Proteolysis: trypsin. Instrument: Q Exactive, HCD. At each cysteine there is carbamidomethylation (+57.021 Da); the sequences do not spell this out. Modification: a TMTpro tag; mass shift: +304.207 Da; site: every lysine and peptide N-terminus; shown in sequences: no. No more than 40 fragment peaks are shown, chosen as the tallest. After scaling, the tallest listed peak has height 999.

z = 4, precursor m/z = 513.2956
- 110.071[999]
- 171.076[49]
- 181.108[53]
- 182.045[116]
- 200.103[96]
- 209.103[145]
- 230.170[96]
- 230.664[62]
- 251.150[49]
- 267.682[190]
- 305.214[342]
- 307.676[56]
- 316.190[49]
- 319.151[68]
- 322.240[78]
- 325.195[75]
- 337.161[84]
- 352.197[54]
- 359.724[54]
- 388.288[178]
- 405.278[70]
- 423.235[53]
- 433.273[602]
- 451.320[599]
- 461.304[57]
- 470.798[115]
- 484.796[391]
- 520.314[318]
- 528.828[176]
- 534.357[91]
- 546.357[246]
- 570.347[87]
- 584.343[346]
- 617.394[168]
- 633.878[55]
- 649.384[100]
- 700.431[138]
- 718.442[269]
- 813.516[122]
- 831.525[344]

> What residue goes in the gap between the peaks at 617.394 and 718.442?
That is a gap of 101.048, so it matches threonine (T) (residue mass 101.048).

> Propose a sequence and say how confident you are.
QIATLHAQVADM[Oxidation]K - confident

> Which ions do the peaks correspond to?
* 451.320 = y1
* 433.273 = b1
* 546.357 = b2
* 617.394 = b3
* 718.442 = b4
* 831.525 = b5
* 484.796 = b6++
* 520.314 = b7++
* 584.343 = b8++
* 633.878 = b9++
* 534.357 = y2-CH4SO
* 649.384 = y3-CH4SO
* 700.431 = b4-H2O
* 813.516 = b5-H2O
* 405.278 = a1
* 181.108 = int(HA-CO)
* 200.103 = int(AQ)
* 209.103 = int(HA)
* 251.150 = int(LH)
* 337.161 = int(HAQ)
* 352.197 = int(TLH)
* 423.235 = int(ATLH)
* 110.071 = Imm-H
* 305.214 = whole tag